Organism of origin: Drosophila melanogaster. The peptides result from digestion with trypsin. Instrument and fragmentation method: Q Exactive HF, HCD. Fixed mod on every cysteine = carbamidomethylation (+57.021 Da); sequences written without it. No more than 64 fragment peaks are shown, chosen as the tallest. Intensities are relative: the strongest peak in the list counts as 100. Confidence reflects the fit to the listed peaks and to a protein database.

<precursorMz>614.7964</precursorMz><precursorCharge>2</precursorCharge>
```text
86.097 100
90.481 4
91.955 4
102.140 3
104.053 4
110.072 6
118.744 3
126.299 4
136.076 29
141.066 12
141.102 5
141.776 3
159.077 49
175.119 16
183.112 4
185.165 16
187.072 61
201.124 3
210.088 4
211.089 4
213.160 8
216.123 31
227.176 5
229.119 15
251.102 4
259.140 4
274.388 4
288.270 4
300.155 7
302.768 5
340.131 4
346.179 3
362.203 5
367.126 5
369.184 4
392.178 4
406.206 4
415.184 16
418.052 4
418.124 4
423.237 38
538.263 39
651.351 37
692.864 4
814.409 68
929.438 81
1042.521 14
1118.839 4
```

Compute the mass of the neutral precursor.
1227.578 Da. Working: subtract the proton mass 1.00728 from the m/z, then multiply by 2.

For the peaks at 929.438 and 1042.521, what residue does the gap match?
The gap equals 113.083 and corresponds to leucine or isoleucine (L/I), which has a residue mass of 113.084.

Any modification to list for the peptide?
Negative.

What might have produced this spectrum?
DALDYIDFTR (99%)

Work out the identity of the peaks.
175.119 y(1), 423.237 y(3), 538.263 y(4), 651.351 y(5), 814.409 y(6), 929.438 y(7), 1042.521 y(8), 187.072 b(2), 300.155 b(3), 415.184 b(4), 259.140 y(2)-NH3, 406.206 y(3)-NH3, 159.077 a(2), 201.124 int LD-CO, 229.119 int LD, 86.097 immonium L/I, 136.076 immonium Y

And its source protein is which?
Spectrin alpha chain (alpha-Spec, P13395), residues 2401 to 2410.